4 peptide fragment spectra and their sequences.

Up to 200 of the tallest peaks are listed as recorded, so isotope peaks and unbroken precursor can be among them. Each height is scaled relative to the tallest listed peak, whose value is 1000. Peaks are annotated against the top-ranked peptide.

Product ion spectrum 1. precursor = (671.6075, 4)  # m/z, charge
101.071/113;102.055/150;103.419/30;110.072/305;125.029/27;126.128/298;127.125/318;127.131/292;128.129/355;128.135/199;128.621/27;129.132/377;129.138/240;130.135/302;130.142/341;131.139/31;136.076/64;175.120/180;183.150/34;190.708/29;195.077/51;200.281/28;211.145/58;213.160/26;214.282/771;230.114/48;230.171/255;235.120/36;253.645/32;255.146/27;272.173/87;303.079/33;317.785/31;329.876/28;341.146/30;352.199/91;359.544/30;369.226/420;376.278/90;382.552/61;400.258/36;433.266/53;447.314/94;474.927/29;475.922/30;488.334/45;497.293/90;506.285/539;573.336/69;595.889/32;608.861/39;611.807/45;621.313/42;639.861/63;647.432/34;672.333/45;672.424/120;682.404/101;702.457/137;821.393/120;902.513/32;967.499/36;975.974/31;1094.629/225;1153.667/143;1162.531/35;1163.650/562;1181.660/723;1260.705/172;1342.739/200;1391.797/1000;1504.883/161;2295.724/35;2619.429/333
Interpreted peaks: [(175.120, "y1 +R"), (272.173, "y2 +P"), (369.226, "y3 +P"), (506.285, "y4 +H"), (253.645, "y4++"), (621.313, "y5 +D"), (821.393, "y7 +AE"), (702.457, "b2 +(tmt)-K(tmt)D"), (433.266, "b3++ +Y"), (497.293, "b4++ +Q"), (1094.629, "b5 +T"), (1181.660, "b6 +S"), (639.861, "b7++ +P"), (1391.797, "b8 +L"), (1504.883, "b9 +L"), (255.146, "y2-NH3"), (352.199, "y3-NH3"), (1163.650, "b6-H2O"), (1260.705, "b7-H2O"), (1153.667, "a6"), (183.150, "internal PL-CO"), (211.145, "internal PL"), (230.114, "internal QT"), (235.120, "internal HP"), (101.071, "imm. Q"), (102.055, "imm. E"), (110.072, "imm. H"), (136.076, "imm. Y"), (230.171, "intact tag"), (126.128, "reporter ion"), (127.125, "reporter ion"), (127.131, "reporter ion"), (128.129, "reporter ion"), (128.135, "reporter ion"), (129.132, "reporter ion"), (129.138, "reporter ion"), (130.135, "reporter ion"), (130.142, "reporter ion"), (131.139, "reporter ion")]
Leading candidate: (tmt)-K(tmt)DYQTSPLLETQAEDHPPR, probability 99%
Modifications: a TMT 6/10/11-plex tag on the N-terminus and a TMT 6/10/11-plex tag on K1 | Monoisotopic mass: 2682.4019 Da | Mass error: -0.4 ppm | From protein: Scinderin (SCIN, Q9Y6U3) | Position in protein: 597-615 | Observed mass: 2682.401 Da

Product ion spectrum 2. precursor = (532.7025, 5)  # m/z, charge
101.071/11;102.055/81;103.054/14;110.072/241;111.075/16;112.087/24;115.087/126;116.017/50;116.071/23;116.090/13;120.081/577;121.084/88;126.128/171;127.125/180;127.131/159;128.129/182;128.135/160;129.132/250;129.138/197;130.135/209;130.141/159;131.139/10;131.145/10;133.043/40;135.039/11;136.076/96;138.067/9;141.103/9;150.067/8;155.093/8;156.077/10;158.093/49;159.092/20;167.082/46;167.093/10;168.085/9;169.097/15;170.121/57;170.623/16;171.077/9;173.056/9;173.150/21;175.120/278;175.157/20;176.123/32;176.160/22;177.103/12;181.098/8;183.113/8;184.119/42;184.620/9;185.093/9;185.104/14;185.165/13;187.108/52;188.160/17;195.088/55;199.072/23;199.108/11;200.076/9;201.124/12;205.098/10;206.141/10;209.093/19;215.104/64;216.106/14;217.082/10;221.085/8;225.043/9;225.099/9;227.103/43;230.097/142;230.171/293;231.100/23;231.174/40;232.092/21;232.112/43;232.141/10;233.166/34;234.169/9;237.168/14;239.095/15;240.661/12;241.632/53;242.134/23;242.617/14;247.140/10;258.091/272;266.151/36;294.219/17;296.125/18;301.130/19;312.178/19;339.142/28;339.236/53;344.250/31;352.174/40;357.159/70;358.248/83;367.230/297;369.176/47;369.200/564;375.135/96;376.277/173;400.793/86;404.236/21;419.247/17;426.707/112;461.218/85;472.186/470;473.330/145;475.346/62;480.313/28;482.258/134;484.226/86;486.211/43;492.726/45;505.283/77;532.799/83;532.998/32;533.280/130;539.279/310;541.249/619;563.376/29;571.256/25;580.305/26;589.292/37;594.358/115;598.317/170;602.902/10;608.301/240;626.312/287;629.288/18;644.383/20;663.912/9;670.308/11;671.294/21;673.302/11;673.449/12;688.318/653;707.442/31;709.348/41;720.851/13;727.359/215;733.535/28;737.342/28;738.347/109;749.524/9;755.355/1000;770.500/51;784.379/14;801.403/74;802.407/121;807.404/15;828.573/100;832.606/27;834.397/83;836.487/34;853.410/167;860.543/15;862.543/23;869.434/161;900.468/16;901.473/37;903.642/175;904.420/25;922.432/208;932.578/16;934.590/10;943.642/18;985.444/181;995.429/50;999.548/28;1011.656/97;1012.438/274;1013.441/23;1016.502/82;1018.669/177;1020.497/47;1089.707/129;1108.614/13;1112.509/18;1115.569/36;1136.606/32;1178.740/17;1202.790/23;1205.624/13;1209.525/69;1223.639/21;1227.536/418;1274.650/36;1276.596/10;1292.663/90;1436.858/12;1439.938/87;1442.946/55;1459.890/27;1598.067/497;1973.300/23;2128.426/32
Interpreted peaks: [(376.277, "y1 +K(tmt)"), (733.535, "y2 +K(tmt)"), (832.606, "y3 +V"), (903.642, "y4 +A"), (1018.669, "y5 +D"), (1089.707, "y6 +A"), (1202.790, "y7 +I"), (1436.858, "y9 +SM(ox)"), (367.230, "b1 +(tmt)-H"), (184.119, "b1++"), (480.313, "b2 +L"), (240.661, "b2++"), (594.358, "b3 +N"), (707.442, "b4 +L"), (836.487, "b5 +E"), (999.548, "b6 +Y"), (1136.606, "b7 +H"), (1223.639, "b8 +S"), (1459.890, "y10-CH4SO"), (1205.624, "b8-H2O"), (1292.663, "b9-H2O"), (720.851, "b10-NH3++"), (339.236, "a1"), (1108.614, "a7"), (102.055, "imm. E"), (110.072, "imm. H"), (136.076, "imm. Y"), (230.171, "intact tag"), (126.128, "reporter ion"), (127.125, "reporter ion"), (127.131, "reporter ion"), (128.129, "reporter ion"), (128.135, "reporter ion"), (129.132, "reporter ion"), (129.138, "reporter ion"), (130.135, "reporter ion"), (130.141, "reporter ion"), (131.139, "reporter ion"), (131.145, "reporter ion"), (111.075, "imm. H M+1"), (184.620, "b1++ M+1"), (231.174, "intact tag M+1")]
Leading candidate: (tmt)-HLNLEYHSSM(ox)IADAVK(tmt)K(tmt), probability 90%
Modifications: a TMT 6/10/11-plex tag on the N-terminus, oxidation on M10, a TMT 6/10/11-plex tag on K16 and a TMT 6/10/11-plex tag on K17 | Monoisotopic mass: 2658.4772 Da | Mass error: -0.4 ppm | From protein: Isocitrate dehydrogenase [NAD] subunit beta, mitochondrial (IDH3B, O43837) | Position in protein: 335-351 | Observed mass: 2658.476 Da

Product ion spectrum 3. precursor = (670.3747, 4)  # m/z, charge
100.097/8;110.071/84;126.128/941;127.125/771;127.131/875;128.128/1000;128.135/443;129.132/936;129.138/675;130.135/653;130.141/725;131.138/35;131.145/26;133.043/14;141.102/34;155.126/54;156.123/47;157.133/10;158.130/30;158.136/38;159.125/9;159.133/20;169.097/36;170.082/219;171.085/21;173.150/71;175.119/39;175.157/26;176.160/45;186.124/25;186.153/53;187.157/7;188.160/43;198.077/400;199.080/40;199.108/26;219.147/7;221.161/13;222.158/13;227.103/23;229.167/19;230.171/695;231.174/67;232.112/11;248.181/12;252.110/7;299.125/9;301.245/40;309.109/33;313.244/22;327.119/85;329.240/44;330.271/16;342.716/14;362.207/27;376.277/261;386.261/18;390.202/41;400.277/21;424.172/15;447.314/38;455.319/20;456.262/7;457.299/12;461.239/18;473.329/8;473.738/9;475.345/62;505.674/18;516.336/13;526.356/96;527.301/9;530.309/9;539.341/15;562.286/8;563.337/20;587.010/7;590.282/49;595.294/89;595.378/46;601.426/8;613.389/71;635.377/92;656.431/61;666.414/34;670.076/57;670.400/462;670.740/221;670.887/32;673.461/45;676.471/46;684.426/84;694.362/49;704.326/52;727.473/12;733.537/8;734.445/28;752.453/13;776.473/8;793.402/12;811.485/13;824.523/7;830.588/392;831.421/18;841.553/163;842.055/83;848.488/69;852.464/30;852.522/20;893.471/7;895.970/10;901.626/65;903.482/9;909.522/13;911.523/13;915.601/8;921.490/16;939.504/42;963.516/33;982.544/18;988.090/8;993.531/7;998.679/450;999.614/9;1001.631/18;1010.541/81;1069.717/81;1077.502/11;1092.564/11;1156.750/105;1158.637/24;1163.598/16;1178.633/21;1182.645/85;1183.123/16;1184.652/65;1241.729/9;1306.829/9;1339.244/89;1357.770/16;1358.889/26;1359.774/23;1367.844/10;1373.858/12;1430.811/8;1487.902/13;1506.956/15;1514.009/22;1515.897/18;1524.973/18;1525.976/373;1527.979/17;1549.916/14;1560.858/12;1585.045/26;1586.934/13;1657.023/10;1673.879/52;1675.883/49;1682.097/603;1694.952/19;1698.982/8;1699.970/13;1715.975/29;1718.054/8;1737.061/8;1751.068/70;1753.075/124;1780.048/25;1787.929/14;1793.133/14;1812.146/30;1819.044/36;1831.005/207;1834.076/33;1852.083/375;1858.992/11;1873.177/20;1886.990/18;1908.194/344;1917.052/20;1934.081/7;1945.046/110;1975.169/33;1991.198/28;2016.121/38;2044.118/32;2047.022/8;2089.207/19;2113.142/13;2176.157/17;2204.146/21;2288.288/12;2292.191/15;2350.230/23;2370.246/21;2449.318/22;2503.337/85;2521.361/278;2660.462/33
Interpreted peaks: [(376.277, "y1 +K(tmt)"), (475.345, "y2 +V"), (635.377, "y3 +C(cam)"), (734.445, "y4 +V"), (848.488, "y5 +N"), (963.516, "y6 +D"), (1092.564, "y7 +E"), (1163.598, "y8 +A"), (1975.169, "y11 +PK(tmt)K(tmt)"), (988.090, "y11++"), (2089.207, "y12 +N"), (390.202, "b1 +(tmt)-C(cam)"), (461.239, "b2 +A"), (590.282, "b3 +E"), (704.326, "b4 +N"), (1158.637, "b6 +PK(tmt)"), (1515.897, "b7 +K(tmt)"), (1586.934, "b8 +A"), (1715.975, "b9 +E"), (1831.005, "b10 +D"), (1945.046, "b11 +N"), (2044.118, "b12 +V"), (2204.146, "b13 +C(cam)"), (362.207, "a1"), (562.286, "a3"), (1487.902, "a7"), (1917.052, "a11"), (2016.121, "a12"), (2176.157, "a13"), (133.043, "imm. C(cam)"), (230.171, "intact tag"), (126.128, "reporter ion"), (127.125, "reporter ion"), (127.131, "reporter ion"), (128.128, "reporter ion"), (128.135, "reporter ion"), (129.132, "reporter ion"), (129.138, "reporter ion"), (130.135, "reporter ion"), (130.141, "reporter ion"), (131.138, "reporter ion"), (131.145, "reporter ion"), (231.174, "intact tag M+1")]
Leading candidate: (tmt)-C(cam)AENPK(tmt)K(tmt)AEDNVC(cam)VK(tmt), probability 90%
Modifications: a TMT 6/10/11-plex tag on the N-terminus, carbamidomethylation on C1, a TMT 6/10/11-plex tag on K6, a TMT 6/10/11-plex tag on K7, carbamidomethylation on C13 and a TMT 6/10/11-plex tag on K15 | Monoisotopic mass: 2677.4703 Da | Mass error: -0.2 ppm | From protein: Proliferation marker protein Ki-67 (MKI67, P46013) | Position in protein: 3229-3243 | Observed mass: 2677.470 Da

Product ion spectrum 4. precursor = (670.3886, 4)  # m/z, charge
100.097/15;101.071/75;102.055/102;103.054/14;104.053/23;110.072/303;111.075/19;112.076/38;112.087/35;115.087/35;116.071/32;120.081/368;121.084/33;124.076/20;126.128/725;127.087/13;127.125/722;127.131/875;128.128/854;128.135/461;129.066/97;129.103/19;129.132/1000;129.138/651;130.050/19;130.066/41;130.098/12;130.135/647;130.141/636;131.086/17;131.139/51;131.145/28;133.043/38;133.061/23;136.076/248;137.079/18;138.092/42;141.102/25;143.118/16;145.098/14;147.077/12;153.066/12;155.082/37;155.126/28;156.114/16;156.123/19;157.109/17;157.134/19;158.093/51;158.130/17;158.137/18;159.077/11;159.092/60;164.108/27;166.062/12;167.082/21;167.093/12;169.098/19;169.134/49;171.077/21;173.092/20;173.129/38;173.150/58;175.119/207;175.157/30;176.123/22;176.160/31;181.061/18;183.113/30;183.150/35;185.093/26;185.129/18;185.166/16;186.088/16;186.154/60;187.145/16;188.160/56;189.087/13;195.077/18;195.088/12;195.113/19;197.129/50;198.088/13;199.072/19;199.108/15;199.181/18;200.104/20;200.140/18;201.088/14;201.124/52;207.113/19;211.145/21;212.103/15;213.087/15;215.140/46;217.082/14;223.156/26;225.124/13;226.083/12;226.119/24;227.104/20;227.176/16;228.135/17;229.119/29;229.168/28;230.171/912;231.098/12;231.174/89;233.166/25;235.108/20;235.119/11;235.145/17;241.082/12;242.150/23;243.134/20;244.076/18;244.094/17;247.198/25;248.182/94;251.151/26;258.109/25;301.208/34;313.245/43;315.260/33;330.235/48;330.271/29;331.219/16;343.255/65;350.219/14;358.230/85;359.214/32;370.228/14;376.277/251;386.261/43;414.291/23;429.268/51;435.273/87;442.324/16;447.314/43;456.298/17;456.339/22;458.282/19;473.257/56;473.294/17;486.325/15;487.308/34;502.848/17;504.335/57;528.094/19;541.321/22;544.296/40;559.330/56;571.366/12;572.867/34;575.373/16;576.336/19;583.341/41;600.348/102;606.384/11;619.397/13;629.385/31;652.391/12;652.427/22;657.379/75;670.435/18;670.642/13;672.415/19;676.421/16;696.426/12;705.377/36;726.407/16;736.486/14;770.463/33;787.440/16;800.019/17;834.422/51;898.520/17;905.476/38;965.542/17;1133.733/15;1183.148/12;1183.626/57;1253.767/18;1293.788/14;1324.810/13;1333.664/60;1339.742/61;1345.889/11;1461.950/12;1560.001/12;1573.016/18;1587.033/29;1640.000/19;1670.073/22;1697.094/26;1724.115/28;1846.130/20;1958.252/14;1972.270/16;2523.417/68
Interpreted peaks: [(376.277, "y1 +K(tmt)"), (447.314, "y2 +A"), (502.848, "y5++ +LSK(tmt)"), (1133.733, "y6 +E"), (1345.889, "y8 +LV"), (358.230, "b1 +(tmt)-Q"), (429.268, "b2 +A"), (576.336, "b3 +F"), (705.377, "b4 +E"), (834.422, "b5 +E"), (1333.664, "b9"), (330.235, "a1"), (101.071, "imm. Q"), (102.055, "imm. E"), (112.087, "imm. R-NH3"), (120.081, "imm. F"), (230.171, "intact tag"), (126.128, "reporter ion"), (127.125, "reporter ion"), (127.131, "reporter ion"), (128.128, "reporter ion"), (128.135, "reporter ion"), (129.132, "reporter ion"), (129.138, "reporter ion"), (130.135, "reporter ion"), (130.141, "reporter ion"), (131.139, "reporter ion"), (131.145, "reporter ion"), (121.084, "imm. F M+1"), (231.174, "intact tag M+1")]
Leading candidate: (tmt)-QAFEELRDDLVELSK(tmt)AK(tmt), probability 90%
Modifications: a TMT 6/10/11-plex tag on the N-terminus, a TMT 6/10/11-plex tag on K15 and a TMT 6/10/11-plex tag on K17 | Monoisotopic mass: 2677.5259 Da | Mass error: -0.2 ppm | From protein: Pumilio homolog 3 (PUM3, Q15397) | Position in protein: 197-213 | Observed mass: 2677.525 Da

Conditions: Origin (species): Homo sapiens. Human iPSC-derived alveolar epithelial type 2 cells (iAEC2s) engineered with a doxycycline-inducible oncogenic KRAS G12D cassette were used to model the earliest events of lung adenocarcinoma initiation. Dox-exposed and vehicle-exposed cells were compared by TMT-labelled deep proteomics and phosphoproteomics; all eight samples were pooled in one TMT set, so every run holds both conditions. Peptides were produced with trypsin as the protease. Instrument for these spectra: Q Exactive HF-X. Fragment m/z values are singly charged equivalents where a charge could be assigned, and as recorded otherwise.